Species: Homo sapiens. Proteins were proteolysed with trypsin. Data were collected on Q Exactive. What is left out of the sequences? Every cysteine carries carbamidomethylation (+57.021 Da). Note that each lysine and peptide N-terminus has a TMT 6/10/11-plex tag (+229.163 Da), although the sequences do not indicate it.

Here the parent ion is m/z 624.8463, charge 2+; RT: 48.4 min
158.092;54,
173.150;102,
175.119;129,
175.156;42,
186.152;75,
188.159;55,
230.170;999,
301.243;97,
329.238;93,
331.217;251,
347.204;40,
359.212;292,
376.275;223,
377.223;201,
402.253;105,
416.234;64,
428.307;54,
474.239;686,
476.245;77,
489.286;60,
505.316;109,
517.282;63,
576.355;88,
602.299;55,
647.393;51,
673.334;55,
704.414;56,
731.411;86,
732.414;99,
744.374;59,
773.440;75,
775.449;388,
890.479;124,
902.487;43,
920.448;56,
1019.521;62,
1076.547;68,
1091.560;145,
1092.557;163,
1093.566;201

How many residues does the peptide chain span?
Peptide length = 8 residues.

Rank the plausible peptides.
EN[+0.9840]AGAAEK - 0.99

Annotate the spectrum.
whole tag = 230.170 | a1 = 331.217 | b1 = 359.212 | y1 = 376.275 | b2 = 474.239 | y2 = 505.316 | a3 = 517.282 | y3 = 576.355 | b4 = 602.299 | y4 = 647.393 | b5 = 673.334 | y5 = 704.414 | b6 = 744.374 | y6 = 775.449 | y7 = 890.479

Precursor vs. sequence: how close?
The expected m/z is 624.8454, making the error +1.4 ppm.

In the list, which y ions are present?
y1, y2, y3, y4, y5, y6 and y7.

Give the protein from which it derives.
Insulin-like growth factor 2 mRNA-binding protein 1 (IGF2BP1, Q9NZI8), residues 235 to 242; number of other genes with the same peptide: 1.

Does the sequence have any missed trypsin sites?
No, none.